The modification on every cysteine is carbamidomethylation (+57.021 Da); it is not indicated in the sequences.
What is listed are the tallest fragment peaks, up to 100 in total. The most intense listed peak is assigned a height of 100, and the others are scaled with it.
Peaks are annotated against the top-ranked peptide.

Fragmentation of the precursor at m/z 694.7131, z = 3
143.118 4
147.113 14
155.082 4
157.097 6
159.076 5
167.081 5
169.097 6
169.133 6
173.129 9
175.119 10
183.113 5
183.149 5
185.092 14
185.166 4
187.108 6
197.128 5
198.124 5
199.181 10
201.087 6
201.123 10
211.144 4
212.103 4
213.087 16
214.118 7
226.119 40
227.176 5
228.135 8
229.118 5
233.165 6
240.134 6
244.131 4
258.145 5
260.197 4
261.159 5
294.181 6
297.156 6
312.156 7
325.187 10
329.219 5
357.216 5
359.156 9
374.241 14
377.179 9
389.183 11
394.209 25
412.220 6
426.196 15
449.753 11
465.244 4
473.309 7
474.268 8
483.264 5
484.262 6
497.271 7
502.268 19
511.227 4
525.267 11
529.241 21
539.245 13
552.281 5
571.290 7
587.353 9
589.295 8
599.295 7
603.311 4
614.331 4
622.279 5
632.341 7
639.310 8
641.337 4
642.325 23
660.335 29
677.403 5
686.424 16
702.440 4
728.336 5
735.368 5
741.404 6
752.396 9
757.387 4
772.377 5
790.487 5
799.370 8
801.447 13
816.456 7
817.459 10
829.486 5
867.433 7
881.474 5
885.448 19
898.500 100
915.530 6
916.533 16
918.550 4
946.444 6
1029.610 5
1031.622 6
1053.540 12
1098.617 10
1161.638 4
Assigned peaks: 147.11 -> y_1 +K, 260.20 -> y_2 +L, 374.24 -> y_3 +N, 473.31 -> y_4 +V, 587.35 -> y_5 +N, 294.18 -> y_5²⁺, 686.42 -> y_6 +V, 801.45 -> y_7 +D, 898.50 -> y_8 +P, 449.75 -> y_8²⁺, 1098.62 -> y_10 +SI, 185.09 -> b_2 +PS, 389.18 -> b_4 +FG, 502.27 -> b_5 +I, 589.30 -> b_6 +S, 660.34 -> b_7 +A, 757.39 -> b_8 +P, 885.45 -> b_9 +Q, 357.22 -> y_3-NH3, 881.47 -> y_8-NH3, 167.08 -> b_2-H2O, 484.26 -> b_5-H2O, 571.29 -> b_6-H2O, 642.33 -> b_7-H2O, 867.43 -> b_9-H2O, 1053.54 -> b_11-H2O, 157.10 -> a_2, 632.34 -> a_7, 159.08 -> internal SA, 169.10 -> internal AP, 173.13 -> internal IS-CO, 183.11 -> internal IS-H2O, 183.15 -> internal IP-CO, 187.11 -> internal VS, 198.12 -> internal PQ-CO, 201.12 -> internal IS, 211.14 -> internal IP, 213.09 -> internal PD, 214.12 -> internal VN, 226.12 -> internal PQ, 228.14 -> internal QV, 240.13 -> internal GIS-H2O, 258.15 -> internal GIS, 297.16 -> internal APQ, 312.16 -> internal PDV, 325.19 -> internal PQV, 412.22 -> internal PQVS, 426.20 -> internal PDVN, 525.27 -> internal PDVNV, 639.31 -> internal PDVNVN
Leading candidate: PSFGISAPQVSIPDVNVNLK - 99%
Modifications: none; Calculated monoisotopic mass: 2081.1157 Da; Error: +0.8 ppm; Neutral mass: 2081.117 Da

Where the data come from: The sample is from Homo sapiens. Conditions of this sample: material: cell line; strain: OVCAR5. Fragmentation: HCD.